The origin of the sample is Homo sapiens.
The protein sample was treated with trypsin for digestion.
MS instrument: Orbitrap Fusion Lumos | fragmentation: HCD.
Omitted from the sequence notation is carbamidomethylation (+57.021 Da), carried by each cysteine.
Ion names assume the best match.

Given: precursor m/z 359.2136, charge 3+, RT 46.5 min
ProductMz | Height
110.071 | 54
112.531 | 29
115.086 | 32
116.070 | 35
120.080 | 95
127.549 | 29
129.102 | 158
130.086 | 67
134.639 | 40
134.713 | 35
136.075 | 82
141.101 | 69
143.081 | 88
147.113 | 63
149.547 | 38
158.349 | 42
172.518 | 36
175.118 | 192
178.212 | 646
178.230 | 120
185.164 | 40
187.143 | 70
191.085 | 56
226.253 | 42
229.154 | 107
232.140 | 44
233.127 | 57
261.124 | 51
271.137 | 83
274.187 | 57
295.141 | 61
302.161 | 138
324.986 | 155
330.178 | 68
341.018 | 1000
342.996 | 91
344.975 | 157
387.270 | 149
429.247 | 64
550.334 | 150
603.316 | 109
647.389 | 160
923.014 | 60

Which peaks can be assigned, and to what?
| m/z | ion |
|---|---|
| 136.075 | immonium Y |
| 175.118 | y1 |
| 274.187 | y2 |
| 330.178 | b2 |
| 387.270 | y3 |
| 429.247 | b3 |
| 550.334 | y4 |
| 647.389 | y5 |

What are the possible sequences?
1. SK(gg)VPYIVR: 0.99